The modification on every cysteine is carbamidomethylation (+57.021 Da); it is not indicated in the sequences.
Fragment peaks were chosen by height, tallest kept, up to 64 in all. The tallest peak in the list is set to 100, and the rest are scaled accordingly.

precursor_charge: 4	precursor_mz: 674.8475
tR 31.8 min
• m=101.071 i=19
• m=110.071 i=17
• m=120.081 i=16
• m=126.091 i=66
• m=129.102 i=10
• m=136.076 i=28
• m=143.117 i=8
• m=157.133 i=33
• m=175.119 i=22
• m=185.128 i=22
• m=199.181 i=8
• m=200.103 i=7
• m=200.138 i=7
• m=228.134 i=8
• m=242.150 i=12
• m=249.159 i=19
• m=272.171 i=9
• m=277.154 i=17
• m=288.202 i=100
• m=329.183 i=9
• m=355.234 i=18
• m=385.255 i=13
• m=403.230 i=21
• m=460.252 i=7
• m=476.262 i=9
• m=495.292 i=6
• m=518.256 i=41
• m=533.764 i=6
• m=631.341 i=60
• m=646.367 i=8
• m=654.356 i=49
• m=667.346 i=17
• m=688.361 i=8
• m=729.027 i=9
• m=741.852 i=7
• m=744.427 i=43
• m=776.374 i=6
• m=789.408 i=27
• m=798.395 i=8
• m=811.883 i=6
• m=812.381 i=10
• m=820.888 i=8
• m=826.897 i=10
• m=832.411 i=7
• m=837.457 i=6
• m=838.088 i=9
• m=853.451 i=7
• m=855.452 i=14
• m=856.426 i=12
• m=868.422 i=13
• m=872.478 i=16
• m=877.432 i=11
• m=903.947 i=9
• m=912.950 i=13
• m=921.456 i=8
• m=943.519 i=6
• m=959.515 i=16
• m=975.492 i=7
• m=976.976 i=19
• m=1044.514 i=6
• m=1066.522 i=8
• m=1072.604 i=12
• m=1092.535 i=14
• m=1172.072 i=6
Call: LAK(ac)GTPHEDGRDYLGTAQLIDDLR (99%)
Calculated mass: 2695.3566 Da
Intensity explained: 71%
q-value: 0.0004
Taxon: Streptomyces coelicolor
Annotated peaks: {"288.202": "y2", "126.091": "immonium K(ac)-NH3", "631.341": "y5", "744.427": "y6", "518.256": "y4", "157.133": "a2", "136.076": "immonium Y", "185.128": "b2", "175.119": "y1", "403.230": "y3", "249.159": "internal-YL-CO", "976.976": "b18++", "101.071": "immonium Q", "355.234": "b3", "277.154": "internal-YL", "110.071": "immonium H", "872.478": "y7", "855.452": "y7-NH3", "1092.535": "y19++", "868.422": "b16-H2O++", "912.950": "b17++", "242.150": "internal-AK(ac)", "877.432": "b16++", "826.897": "b15++", "903.947": "b17-H2O++", "838.088": "y22+++", "329.183": "internal-K(ac)GT", "143.117": "immonium K(ac)", "798.395": "b14++", "228.134": "internal-K(ac)G", "200.103": "internal-AQ", "975.492": "y17++", "741.852": "b13++", "853.451": "y15++", "200.138": "internal-K(ac)G-CO", "495.292": "b5-H2O", "943.519": "y8"}

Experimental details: Sample source (organism): Streptomyces coelicolor. The study maps lysine acetylation and succinylation in Streptomyces coelicolor and tests how deleting the sirtuin-type deacylases CobB1 and CobB2 changes them. Wild type was profiled for the acetylome, and wild type, ∆SccobB1 and ∆SccobB2 were quantified in three biological replicates after antibody enrichment of acetylated or succinylated peptides. Conditions of this sample: strain: M145; material: mycelium cells; medium: TSB with 50 mM glucose; time: log phase, 2 days. Enzyme used for proteolysis: trypsin. Run on Q Exactive HF-X, fragmented with HCD.